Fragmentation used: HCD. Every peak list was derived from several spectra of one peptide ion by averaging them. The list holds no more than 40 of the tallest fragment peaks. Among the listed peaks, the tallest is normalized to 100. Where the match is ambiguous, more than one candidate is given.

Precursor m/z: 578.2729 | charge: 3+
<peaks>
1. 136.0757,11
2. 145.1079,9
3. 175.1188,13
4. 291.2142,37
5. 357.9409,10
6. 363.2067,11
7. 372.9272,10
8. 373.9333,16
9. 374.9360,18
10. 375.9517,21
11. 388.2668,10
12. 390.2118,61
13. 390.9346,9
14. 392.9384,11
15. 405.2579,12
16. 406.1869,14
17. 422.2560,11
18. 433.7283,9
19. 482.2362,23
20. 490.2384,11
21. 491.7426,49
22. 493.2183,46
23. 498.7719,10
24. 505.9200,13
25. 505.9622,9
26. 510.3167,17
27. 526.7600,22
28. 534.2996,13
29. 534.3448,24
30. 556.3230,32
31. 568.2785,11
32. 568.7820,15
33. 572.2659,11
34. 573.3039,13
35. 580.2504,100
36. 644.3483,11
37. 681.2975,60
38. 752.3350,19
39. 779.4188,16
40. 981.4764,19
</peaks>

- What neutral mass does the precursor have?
  (m/z − 1.00728) × 3 = 1731.797 Da.

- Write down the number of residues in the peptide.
  14 amino acid residues.

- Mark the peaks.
  175.12 [y1], 406.19 [y3], 493.22 [y4], 580.25 [y5], 681.30 [y6], 752.34 [y7], 779.42 [b5], 390.21 [b5^2], 433.73 [b6^2], 981.48 [b7], 526.76 [b8^2], 482.24 [b7-H2O^2], 568.28 [b9-H2O^2], 572.27 [parent-H2O^3], 136.08 [immonium Y], 145.11 [cleaved tag], 568.78 [b9-H2O^2+i]

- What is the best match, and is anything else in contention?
  (itraq4)-RVTYDSDATSSAC(cam)R
Estimated confidence: 0.99
Also possible: nothing close

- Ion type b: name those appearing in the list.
  b5, b6, b7 and b8.